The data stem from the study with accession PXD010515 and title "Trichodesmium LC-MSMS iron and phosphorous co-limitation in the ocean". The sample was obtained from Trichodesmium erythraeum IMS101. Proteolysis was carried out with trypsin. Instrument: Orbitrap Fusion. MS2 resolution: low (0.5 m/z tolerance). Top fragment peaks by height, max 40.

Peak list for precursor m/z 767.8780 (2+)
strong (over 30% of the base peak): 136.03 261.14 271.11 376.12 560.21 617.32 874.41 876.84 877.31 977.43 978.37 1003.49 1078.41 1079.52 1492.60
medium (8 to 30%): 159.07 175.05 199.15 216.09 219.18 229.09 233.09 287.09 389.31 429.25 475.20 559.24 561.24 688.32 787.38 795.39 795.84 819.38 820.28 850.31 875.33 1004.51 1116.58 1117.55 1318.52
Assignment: VGNWTGTSDVELTR
Assignment confidence: 0.99
Other candidates: none
Mass error: -0.6 ppm
Matched intensity: 38%
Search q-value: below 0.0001
Source protein: Membrane attack complex component/perforin/complement C9 (Tery_0815, Q117U3)
Stretches of unproven order: V1-N3, G6-T7, S8-D9, V10-E11, L12-T13
Matched peaks: {"y(1)": 175.05, "y(3)": 389.31, "y(5)": 617.32, "y(7)": 819.38, "y(9)": 977.43, "y(10)": 1078.41, "b(3)": 271.11, "a(4)": 429.25, "a(7)": 688.32, "imm. W": 159.07, "y(9) isotope": 978.37, "y(10) isotope": 1079.52}